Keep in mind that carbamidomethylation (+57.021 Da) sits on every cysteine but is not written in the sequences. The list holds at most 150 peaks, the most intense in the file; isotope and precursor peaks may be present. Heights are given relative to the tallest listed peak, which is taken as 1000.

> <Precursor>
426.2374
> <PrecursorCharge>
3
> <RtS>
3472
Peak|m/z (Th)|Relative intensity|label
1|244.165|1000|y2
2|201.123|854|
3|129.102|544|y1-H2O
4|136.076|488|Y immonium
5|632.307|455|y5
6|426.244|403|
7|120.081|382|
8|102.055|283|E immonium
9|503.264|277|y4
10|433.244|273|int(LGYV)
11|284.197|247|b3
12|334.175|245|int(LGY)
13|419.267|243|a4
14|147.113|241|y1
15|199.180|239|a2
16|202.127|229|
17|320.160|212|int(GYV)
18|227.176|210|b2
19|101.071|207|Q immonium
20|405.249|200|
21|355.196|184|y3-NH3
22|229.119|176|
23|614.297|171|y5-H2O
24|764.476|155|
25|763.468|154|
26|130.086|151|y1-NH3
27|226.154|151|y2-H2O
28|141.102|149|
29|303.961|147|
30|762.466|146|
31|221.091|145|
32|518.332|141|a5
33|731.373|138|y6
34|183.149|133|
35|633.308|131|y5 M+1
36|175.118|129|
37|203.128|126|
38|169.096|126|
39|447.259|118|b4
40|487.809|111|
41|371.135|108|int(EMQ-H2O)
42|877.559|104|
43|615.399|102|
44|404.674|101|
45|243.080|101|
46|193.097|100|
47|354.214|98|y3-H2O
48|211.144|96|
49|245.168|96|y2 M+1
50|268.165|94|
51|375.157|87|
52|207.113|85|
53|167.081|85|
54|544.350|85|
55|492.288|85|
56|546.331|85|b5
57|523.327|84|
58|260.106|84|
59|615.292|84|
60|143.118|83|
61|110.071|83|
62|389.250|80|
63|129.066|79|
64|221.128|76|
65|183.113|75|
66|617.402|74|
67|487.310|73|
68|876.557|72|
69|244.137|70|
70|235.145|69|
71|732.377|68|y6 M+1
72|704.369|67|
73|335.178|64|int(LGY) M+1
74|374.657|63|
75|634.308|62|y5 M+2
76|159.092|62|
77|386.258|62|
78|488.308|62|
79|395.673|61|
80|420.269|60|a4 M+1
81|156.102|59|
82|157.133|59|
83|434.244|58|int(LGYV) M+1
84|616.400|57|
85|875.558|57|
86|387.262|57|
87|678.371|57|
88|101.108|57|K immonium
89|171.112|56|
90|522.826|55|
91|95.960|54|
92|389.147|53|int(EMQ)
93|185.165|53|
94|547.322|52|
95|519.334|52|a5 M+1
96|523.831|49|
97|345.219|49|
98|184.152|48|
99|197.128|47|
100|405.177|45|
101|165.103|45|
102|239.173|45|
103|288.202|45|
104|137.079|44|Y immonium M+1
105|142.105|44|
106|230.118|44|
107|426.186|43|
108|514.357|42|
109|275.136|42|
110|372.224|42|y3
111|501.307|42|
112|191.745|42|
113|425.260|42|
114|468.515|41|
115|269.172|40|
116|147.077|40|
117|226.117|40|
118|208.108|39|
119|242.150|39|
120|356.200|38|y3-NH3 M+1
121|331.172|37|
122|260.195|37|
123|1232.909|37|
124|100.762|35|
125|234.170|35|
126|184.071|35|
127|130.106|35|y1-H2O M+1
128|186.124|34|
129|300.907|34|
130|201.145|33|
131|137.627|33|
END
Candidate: ILGYVVEMQPK, probability 0.99
Modifications: none
Monoisotopic mass: 1275.6897 Da
Error: +0.5 ppm
Bond coverage: 9 of 10
Protein's organism: Mus musculus
Neutral mass: 1275.690 Da
Residues the ladder does not order: none

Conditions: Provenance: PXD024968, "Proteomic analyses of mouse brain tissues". This sample is of Mus musculus origin. The peptides result from digestion with trypsin. Peptides were fragmented with HCD and the spectra were recorded on Q Exactive HF.